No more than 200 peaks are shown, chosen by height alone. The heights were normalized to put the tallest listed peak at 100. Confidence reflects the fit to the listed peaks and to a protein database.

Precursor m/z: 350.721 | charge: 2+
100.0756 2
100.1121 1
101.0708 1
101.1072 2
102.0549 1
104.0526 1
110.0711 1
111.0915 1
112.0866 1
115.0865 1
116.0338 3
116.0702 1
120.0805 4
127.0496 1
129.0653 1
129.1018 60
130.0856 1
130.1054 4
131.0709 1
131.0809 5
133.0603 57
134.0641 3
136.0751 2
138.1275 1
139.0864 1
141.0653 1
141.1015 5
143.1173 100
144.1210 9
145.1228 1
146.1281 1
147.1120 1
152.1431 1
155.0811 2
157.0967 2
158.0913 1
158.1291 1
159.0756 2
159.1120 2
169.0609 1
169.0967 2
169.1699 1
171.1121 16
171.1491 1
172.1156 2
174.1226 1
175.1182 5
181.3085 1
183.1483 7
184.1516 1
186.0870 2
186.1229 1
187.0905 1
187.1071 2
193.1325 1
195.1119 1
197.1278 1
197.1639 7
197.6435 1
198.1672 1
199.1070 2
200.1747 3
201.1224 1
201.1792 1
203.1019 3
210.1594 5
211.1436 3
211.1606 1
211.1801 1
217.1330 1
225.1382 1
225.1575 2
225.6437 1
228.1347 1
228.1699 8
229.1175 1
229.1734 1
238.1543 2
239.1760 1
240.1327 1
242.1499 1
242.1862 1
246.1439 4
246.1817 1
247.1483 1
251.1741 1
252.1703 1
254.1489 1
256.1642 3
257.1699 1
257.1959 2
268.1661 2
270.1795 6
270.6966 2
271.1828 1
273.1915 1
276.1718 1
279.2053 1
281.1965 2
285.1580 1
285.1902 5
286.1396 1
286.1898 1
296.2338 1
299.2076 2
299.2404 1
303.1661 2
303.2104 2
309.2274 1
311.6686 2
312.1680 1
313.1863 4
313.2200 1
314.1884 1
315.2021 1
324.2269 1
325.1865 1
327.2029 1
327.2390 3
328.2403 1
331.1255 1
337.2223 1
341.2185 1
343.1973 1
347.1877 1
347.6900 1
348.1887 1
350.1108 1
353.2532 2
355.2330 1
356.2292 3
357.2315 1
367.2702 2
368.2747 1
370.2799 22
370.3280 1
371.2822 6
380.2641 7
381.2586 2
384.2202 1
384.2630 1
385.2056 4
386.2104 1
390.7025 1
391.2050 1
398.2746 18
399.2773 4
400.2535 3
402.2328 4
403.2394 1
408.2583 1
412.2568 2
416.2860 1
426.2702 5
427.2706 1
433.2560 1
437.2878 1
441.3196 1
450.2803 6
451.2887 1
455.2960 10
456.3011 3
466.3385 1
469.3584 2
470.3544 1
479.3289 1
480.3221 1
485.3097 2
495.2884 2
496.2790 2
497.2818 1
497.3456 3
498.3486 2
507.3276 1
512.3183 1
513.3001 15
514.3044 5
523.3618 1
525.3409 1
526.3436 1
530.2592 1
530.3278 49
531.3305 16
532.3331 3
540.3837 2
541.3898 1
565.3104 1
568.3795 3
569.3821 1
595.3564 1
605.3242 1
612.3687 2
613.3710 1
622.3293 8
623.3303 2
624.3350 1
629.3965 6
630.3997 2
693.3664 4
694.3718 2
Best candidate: AVKVGIN, probability 0.99
Mods: none; Molecular formula: C31H57N9O9; Bond coverage: 6 of 6; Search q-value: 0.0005; Measured neutral mass: 699.427 Da; Cleavage: one end was not made by the enzyme; Order not shown by the fragments: none
Fragment assignments:
m/z 143.1173: a2
m/z 129.1018: VG-CO internal
m/z 133.0603: y1
m/z 530.3278: y5
m/z 370.2799: a4
m/z 398.2746: b4
m/z 171.1121: b2
m/z 531.3305: y5 iso1
m/z 513.3001: y5-NH3
m/z 455.2960: b5
m/z 144.1210: a2 iso1
m/z 228.1699: VK internal
m/z 380.2641: b4-H2O
m/z 270.1795: VGI internal
m/z 629.3965: y6
m/z 371.2822: a4 iso1
m/z 514.3044: y5-NH3 iso1
m/z 285.1902: KVG internal
m/z 402.2328: y4
m/z 385.2056: y4-NH3
m/z 246.1439: y2
m/z 399.2773: b4 iso1
m/z 130.1054: VG-CO internal iso1
m/z 532.3331: y5 iso2
m/z 134.0641: y1 iso1
m/z 327.2390: VKV internal
m/z 116.0338: y1-NH3
m/z 568.3795: b6
m/z 456.3011: b5 iso1
m/z 200.1747: VK-CO internal
m/z 540.3837: a6
m/z 303.1661: y3
m/z 630.3997: y6 iso1
m/z 612.3687: y6-NH3
m/z 299.2076: b3
m/z 281.1965: b3-H2O
m/z 172.1156: b2 iso1
m/z 101.1072: immonium K
m/z 157.0967: VG internal
m/z 286.1396: y3-NH3
m/z 541.3898: a6 iso1
m/z 403.2394: y4 iso1
m/z 229.1175: y2-NH3
m/z 386.2104: y4-NH3 iso1
m/z 315.2021: y6++
m/z 384.2202: y4-H2O
m/z 228.1347: y2-H2O
m/z 569.3821: b6 iso1
m/z 271.1828: VGI internal iso1
m/z 328.2403: VKV internal iso1
m/z 229.1734: VK internal iso1
m/z 201.1792: VK-CO internal iso1
m/z 247.1483: y2 iso1
m/z 613.3710: y6-NH3 iso1
m/z 437.2878: b5-H2O
m/z 145.1228: a2 iso2

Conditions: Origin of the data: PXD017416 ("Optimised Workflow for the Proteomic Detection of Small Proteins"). Sample from Bacillus subtilis subsp. subtilis str. 168. Sample conditions: strain: 168 trp+; material: cells (intracellular proteins); extract: Lys-C digest; method: Q Exactive, HCD. Which fragmentation method? HCD.